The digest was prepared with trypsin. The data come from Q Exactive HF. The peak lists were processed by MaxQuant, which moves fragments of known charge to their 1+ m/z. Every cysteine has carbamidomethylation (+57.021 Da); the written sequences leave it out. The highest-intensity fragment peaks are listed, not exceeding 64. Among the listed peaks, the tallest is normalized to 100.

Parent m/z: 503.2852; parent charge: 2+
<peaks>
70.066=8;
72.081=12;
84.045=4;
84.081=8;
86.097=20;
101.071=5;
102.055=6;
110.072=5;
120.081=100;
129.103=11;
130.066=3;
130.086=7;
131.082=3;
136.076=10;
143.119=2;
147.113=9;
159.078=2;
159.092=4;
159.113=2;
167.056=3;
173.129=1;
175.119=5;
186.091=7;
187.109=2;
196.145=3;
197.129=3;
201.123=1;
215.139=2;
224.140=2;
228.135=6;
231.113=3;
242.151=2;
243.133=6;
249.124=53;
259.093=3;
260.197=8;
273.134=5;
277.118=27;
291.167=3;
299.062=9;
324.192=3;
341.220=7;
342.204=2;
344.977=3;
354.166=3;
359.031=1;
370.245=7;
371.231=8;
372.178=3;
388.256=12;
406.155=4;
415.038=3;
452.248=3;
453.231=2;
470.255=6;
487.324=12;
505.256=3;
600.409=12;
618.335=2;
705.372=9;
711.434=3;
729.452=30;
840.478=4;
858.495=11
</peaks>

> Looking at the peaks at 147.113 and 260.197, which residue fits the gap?
A residue mass of 113.084, that of leucine or isoleucine (L/I), matches the observed gap of 113.084.

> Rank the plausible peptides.
1. FEELVQLK: 0.99

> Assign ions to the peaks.
immonium F 120.081 | a(2) 249.124 | y(6) 729.452 | b(2) 277.118 | immonium L/I 86.097 | immonium V 72.081 | y(3) 388.256 | y(4) 487.324 | y(5) 600.409 | y(1)-H2O 129.103 | y(7) 858.495 | y(1) 147.113 | y(2) 260.197 | y(3)-NH3 371.231 | immonium K-NH3 84.081 | LVQ internal 341.220 | y(1)-NH3 130.086 | y(3)-H2O 370.245 | VQ internal 228.135 | EL internal 243.133 | immonium E 102.055 | immonium Q 101.071 | immonium E-H2O 84.045 | y(7)-H2O 840.478 | ELV-H2O internal 324.192 | y(6)-H2O 711.434 | EEL internal 372.178 | EEL-H2O internal 354.166 | EE internal 259.093 | EL-CO internal 215.139 | ELV internal 342.204 | QL internal 242.151

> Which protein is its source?
Clathrin heavy chain (BJF96_g10103, A0A2J8E1J3), residues 8 to 15.